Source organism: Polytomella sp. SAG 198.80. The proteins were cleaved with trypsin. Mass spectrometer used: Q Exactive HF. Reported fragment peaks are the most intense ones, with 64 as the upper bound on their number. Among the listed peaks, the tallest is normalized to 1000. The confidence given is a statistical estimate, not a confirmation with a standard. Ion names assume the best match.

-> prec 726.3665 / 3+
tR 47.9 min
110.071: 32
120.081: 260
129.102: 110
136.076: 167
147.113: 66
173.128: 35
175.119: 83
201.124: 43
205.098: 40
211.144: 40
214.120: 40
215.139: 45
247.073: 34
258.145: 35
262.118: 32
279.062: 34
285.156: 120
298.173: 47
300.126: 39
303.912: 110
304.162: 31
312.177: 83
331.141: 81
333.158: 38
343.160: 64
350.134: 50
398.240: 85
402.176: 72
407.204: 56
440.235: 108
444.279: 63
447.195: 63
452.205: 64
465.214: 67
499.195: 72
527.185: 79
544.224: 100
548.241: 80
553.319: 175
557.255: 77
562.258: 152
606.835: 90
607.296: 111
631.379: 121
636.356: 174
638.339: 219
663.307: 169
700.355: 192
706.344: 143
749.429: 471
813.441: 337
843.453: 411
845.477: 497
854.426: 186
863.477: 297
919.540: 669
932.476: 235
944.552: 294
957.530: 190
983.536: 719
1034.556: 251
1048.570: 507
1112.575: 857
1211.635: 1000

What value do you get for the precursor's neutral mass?
Using (m/z − 1.00728) × 3, the mass is 2176.078 Da.

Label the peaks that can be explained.
y1	175.119
y2	312.177
y3	440.235
y4	553.319
y5	700.355
y6	813.441
y8	983.536
y9	1112.575
b2	205.098
b3	262.118
b5	447.195
y5-CH4SO	636.356
y8-CH4SO	919.540
int ANV	285.156
int NVE	343.160
int YEG	350.134
Imm-H	110.071
Imm-F	120.081
Imm-Y	136.076

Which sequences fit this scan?
FGGNANVELYEGLLM(+15.99)LQHR
Probability correct: 0.99
Other possibilities: none

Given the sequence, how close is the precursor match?
The theoretical value, m/z 726.3651, yields a relative error of +1.9 ppm.